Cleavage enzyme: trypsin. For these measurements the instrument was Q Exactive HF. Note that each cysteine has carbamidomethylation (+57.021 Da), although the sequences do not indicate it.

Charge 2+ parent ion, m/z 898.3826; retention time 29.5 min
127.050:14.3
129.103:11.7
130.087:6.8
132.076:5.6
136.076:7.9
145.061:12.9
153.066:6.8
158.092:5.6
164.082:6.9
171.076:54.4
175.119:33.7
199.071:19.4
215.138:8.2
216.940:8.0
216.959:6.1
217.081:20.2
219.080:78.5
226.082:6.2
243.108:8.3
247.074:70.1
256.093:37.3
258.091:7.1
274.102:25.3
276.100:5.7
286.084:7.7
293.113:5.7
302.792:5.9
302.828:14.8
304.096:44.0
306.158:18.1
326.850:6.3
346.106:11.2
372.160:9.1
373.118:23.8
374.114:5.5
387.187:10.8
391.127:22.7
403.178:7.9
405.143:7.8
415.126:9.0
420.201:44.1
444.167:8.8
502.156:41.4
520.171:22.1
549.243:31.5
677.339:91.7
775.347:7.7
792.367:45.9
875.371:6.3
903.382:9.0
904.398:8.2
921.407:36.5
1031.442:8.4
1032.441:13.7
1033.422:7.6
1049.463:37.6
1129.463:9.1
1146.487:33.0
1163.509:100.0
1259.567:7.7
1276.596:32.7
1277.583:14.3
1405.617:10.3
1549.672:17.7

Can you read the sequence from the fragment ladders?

Precursor (2+) at m/z 898.3826: neutral mass 1794.751 Da.

y ladder (C-terminus first), start = water + proton (19.018):
y1 175.119: +156.101 = R
y2 306.158: +131.039 = M
y3 420.201: +114.043 = N
y4 549.243: +129.042 = E
y5 677.339: +128.096 = K
y6 792.367: +115.028 = D
y7 921.407: +129.040 = E
y8 1049.463: +128.056 = Q
y9 1163.509: +114.046 = N
y10 1276.596: +113.087 = L/I
Step from the last y ion to MH+: 519.16 = an unresolved gap

In the b series, reading runs from the N-terminus and begins at a proton (1.007):
b2 247.074: +246.067 = maybe D + M; order not shown
b3 304.096: +57.022 = G
b4 391.127: +87.031 = S
b5 520.171: +129.044 = E

So far the sequence reads {246.067}GSELNQEDKENMR, with masses in place of the unread parts. L stands for leucine or isoleucine, which have the same mass.

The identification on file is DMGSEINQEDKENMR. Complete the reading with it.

The gap of 246.067 is DM, calculated 246.067.
Peptide mass: 1794.751 Da (calculated).

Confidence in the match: 99%
Annotated peaks:
- 1163.509: y9
- 677.339: y5
- 219.080: a2
- 247.074: b2
- 792.367: y6
- 420.201: y3
- 304.096: b3
- 502.156: b5-18
- 1049.463: y8
- 256.093: internal-GSE-18
- 921.407: y7
- 175.119: y1
- 1146.487: y9-17
- 1276.596: y10
- 549.243: y4
- 274.102: internal-GSE
- 373.118: b4-18
- 391.127: b4
- 520.171: b5
- 217.081: internal-SE
- 199.071: internal-SE-18
- 306.158: y2
- 1549.672: y13
- 127.050: internal-GS-18
- 1032.441: y8-17
- 145.061: internal-GS
- 387.187: internal-GSEI
- 1405.617: y11
- 1031.442: y8-18
- 243.108: internal-NQ
- 403.178: y3-17
- 405.143: internal-MGSE
- 1259.567: y10-17
- 286.084: b3-18
- 775.347: y13^2
- 276.100: a3
- 158.092: y1-17